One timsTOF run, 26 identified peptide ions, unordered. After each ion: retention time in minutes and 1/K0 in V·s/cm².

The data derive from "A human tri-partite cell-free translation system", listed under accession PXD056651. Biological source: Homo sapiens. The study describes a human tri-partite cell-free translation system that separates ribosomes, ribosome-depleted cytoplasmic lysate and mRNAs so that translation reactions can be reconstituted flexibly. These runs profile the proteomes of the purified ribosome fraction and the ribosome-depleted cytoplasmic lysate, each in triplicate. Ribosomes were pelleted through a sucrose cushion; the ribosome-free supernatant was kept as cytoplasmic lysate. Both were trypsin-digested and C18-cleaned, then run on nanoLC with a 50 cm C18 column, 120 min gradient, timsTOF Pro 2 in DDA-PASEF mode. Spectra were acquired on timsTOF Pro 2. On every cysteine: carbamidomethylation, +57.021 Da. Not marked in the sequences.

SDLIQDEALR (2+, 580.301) RT 51.0 min; 1/K0 = 0.899
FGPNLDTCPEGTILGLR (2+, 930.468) RT 91.6 min; 1/K0 = 1.109
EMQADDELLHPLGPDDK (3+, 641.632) RT 64.5 min; 1/K0 = 0.921
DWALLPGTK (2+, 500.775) RT 77.5 min; 1/K0 = 0.808
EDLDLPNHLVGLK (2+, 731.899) RT 72.9 min; 1/K0 = 0.999
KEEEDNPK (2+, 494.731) RT 1.3 min; 1/K0 = 0.795
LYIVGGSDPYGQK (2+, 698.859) RT 56.2 min; 1/K0 = 0.989
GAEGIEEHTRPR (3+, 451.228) RT 11.6 min; 1/K0 = 0.746
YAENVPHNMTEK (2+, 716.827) RT 23.0 min; 1/K0 = 0.970
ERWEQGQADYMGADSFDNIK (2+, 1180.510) RT 63.6 min; 1/K0 = 1.235
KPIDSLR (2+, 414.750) RT 15.8 min; 1/K0 = 0.787
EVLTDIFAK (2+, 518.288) RT 76.1 min; 1/K0 = 0.865
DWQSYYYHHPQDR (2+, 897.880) RT 39.7 min; 1/K0 = 1.080
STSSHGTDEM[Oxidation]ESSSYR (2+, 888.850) RT 9.6 min; 1/K0 = 1.036
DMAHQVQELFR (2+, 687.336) RT 75.1 min; 1/K0 = 0.982
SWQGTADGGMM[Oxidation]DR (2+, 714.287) RT 28.3 min; 1/K0 = 0.948
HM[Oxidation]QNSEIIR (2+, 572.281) RT 13.3 min; 1/K0 = 0.894
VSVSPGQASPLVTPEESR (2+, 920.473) RT 58.0 min; 1/K0 = 1.105
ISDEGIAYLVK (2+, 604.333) RT 69.8 min; 1/K0 = 0.899
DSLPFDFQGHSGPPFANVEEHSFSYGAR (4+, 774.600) RT 88.1 min; 1/K0 = 0.873
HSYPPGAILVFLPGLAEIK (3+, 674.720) RT 104.5 min; 1/K0 = 1.006
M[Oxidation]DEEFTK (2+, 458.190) RT 15.8 min; 1/K0 = 0.791
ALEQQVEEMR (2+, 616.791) RT 40.8 min; 1/K0 = 0.933
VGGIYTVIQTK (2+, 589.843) RT 64.5 min; 1/K0 = 0.911
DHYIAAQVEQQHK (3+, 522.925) RT 21.2 min; 1/K0 = 0.811
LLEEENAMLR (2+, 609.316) RT 55.0 min; 1/K0 = 0.910